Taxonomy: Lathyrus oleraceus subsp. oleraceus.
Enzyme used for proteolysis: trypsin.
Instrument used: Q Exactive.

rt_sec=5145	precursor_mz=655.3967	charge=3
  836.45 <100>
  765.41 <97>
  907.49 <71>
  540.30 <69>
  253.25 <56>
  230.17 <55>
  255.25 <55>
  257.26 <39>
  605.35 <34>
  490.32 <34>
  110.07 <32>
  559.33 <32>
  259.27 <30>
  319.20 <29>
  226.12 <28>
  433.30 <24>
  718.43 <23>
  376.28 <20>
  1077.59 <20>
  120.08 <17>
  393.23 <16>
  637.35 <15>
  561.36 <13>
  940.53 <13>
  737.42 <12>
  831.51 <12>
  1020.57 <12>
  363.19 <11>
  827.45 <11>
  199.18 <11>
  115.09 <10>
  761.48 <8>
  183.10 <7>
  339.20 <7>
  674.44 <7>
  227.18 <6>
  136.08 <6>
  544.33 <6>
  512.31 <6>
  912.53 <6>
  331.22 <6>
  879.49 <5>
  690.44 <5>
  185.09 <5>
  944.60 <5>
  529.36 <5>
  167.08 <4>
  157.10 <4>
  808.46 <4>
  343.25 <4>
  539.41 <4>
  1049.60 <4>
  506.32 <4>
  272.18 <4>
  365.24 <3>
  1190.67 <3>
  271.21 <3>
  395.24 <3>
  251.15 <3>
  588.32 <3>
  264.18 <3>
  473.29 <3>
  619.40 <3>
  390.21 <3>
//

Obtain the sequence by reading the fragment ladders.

The neutral mass calculated from the precursor m/z 655.3967 and charge 3+ is 1963.168 Da.

y series, C-terminal residue first, counted from water plus a proton (19.018):
y1 376.28: +357.26 = K(+229.16)
y2 490.32: +114.04 = N
y3 605.35: +115.03 = D
y4 718.43: +113.08 = L/I
y5 831.51: +113.08 = L/I
y6 944.60: +113.09 = L/I
End of the y ladder to MH+: 1019.58 = a gap, left open

The b ions, taken from the N-terminus, build up from a proton (1.007):
b1 393.23: +392.22 = Y with the terminal +229.16
b2 540.30: +147.07 = F
b3 637.35: +97.05 = P
b4 765.41: +128.06 = Q
b5 836.45: +71.04 = A
b6 907.49: +71.04 = A
b7 1020.57: +113.08 = L/I

With a calculated mass of 1963.155 Da, [+229.1629]-YFPQAAILLLDNK[+229.1629] is the matched peptide. The masses do not tell L from I, so that choice is not read from the ladders.

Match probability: 99%
Annotation:
F immonium 120.08
Y immonium 136.08
int IL-CO 199.18
int PQ 226.12
int IL 227.18
intact tag 230.17
a1 365.24
y1 376.28
b1 393.23
y2-NH3 473.29
y2 490.32
a2 512.31
b2 540.30
y3-NH3 588.32
y3 605.35
b3 637.35
y4 718.43
a4 737.42
b4 765.41
a5 808.46
y5 831.51
b5 836.45
a6 879.49
b6 907.49
y6 944.60
b7 1020.57